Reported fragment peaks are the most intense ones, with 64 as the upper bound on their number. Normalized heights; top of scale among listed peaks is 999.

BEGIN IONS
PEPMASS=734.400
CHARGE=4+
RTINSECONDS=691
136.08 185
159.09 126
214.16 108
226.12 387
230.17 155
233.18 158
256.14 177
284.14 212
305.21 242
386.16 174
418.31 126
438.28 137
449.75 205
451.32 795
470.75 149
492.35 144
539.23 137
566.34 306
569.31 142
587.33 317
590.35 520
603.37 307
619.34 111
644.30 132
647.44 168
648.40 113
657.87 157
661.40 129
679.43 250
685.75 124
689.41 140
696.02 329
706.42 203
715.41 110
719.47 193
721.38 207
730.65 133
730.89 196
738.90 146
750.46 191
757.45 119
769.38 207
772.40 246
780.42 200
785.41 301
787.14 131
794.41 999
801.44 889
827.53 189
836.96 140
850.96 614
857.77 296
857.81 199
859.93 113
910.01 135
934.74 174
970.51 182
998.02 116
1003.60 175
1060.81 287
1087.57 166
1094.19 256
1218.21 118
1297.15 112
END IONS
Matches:
- [+304.2071]-SITC[+57.0215]IHGVWTQLPQC[+57.0215]VAIDK[+304.2071] [probable, 90%]
Molecular formula: C118[13C]14H214N30[15N]4O36S2
Monoisotopic mass: 2933.5753 Da
Bond coverage: 7 of 19
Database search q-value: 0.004
From protein: Complement factor H (CFH, P08603)
Residues: 730-749
Stretches of unproven order: S1-Q11, Q14-V16
Labelled peaks: 159.09 immonium W, 305.21 tag ion, 451.32 y1, 566.34 y2, 569.31 y7++, 679.43 y3, 721.38 b10-H2O++, 750.46 y4, 780.42 y11-NH3++, 785.41 b11-H2O++, 794.41 b11++, 850.96 b12++

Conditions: Derived from Homo sapiens. Sample details: run type: fraction series; material: spinal cord tissue; extract: high-pH reversed-phase peptide fraction; fraction: 24. Proteolytic enzyme: trypsin. Setup: Orbitrap Astral, HCD.